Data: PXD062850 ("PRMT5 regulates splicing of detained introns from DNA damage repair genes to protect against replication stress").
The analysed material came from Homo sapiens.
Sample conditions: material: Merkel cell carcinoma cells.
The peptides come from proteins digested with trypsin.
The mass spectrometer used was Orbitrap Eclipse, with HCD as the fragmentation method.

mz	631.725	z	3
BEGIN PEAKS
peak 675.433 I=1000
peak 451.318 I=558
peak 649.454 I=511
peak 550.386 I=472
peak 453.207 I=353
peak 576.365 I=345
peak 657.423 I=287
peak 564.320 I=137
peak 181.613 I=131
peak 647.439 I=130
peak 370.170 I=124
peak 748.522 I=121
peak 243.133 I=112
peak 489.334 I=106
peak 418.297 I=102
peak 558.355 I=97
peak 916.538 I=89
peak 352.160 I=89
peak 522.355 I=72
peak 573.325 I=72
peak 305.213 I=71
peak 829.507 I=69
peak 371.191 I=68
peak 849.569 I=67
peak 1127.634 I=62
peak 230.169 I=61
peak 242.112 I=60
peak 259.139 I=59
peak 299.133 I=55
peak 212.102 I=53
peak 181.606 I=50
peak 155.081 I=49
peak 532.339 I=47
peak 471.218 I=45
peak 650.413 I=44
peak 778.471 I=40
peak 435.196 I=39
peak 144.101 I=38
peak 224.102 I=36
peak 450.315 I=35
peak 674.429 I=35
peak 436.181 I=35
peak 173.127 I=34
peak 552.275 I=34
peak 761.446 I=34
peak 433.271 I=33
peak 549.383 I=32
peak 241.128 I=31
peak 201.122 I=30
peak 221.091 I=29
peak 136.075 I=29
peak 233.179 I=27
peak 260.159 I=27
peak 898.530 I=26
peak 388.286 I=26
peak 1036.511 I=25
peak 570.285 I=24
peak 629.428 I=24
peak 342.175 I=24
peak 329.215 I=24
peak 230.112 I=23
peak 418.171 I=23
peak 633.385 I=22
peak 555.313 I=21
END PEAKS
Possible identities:
1. [TMTpro]-LASVPGSQTVVVK[TMTpro] (prob. 99%)
Modified residues: a TMTpro tag on the N-terminus and a TMTpro tag on K13; Elemental formula: C73[13C]14H151N17[15N]4O24; Calculated monoisotopic mass: 1892.1592 Da; Intensity explained: 69%; Bond coverage: 11 of 12; Protein: Podocalyxin (PODXL, O00592); Precursor neutral mass: 1892.153 Da; Order not fixed by the main ion series: P5-G6
Fragment assignments:
* 155.081 = int(PG)
* 173.127 = int(TV-CO)
* 201.122 = int(TV)
* 212.102 = int(QT-H2O)
* 224.102 = int(PGS-H2O)
* 230.112 = int(QT)
* 242.112 = int(PGS)
* 305.213 = whole tag
* 370.170 = int(PGSQ)
* 418.297 = b1
* 451.318 = y1
* 471.218 = int(PGSQT)
* 489.334 = b2
* 550.386 = y2
* 558.355 = b3-H2O
* 570.285 = int(PGSQTV)
* 576.365 = b3
* 647.439 = a4
* 649.454 = y3
* 657.423 = b4-H2O
* 675.433 = b4
* 748.522 = y4
* 829.507 = b6
* 849.569 = y5
* 898.530 = b7-H2O
* 916.538 = b7
* 1127.634 = b9-H2O